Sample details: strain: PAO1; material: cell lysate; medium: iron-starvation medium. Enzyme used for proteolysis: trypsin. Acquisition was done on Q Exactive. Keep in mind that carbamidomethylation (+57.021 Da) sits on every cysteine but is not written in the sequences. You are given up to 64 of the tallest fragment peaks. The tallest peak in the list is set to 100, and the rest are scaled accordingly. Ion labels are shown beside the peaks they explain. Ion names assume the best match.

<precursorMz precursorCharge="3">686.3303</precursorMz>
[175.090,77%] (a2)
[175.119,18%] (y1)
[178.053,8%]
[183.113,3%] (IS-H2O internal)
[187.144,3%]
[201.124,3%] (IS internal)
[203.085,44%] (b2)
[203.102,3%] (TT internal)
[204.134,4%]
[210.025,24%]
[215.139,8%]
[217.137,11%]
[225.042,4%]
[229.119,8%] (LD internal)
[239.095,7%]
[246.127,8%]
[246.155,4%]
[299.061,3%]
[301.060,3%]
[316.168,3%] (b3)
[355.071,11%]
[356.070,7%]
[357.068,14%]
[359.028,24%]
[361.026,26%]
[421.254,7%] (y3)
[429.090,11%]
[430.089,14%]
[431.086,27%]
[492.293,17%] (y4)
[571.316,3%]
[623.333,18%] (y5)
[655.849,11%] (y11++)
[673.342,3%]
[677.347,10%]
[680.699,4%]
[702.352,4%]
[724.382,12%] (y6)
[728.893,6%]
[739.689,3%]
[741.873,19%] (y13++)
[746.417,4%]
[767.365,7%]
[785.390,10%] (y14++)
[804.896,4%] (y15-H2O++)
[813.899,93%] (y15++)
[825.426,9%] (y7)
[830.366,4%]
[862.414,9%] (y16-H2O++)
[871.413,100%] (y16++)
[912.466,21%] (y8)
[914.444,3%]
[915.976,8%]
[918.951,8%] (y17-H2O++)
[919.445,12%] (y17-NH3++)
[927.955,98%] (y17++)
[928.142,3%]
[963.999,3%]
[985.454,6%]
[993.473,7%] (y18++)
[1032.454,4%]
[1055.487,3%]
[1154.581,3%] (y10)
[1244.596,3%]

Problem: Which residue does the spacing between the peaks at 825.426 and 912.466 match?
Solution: Gap: 87.040 | Match: serine (S) | Residue mass: 87.032

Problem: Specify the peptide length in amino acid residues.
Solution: 19 amino acid residues.

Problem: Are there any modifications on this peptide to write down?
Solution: No, none to report.

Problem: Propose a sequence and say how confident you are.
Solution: AMLDGSGDREISTTMAFVR
Match confidence: 99%
Not ruled out: nothing close

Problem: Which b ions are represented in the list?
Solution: b2 and b3.

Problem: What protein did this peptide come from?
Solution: Pyruvate dehydrogenase E1 component (aceE, Q59637), residues 476 to 494.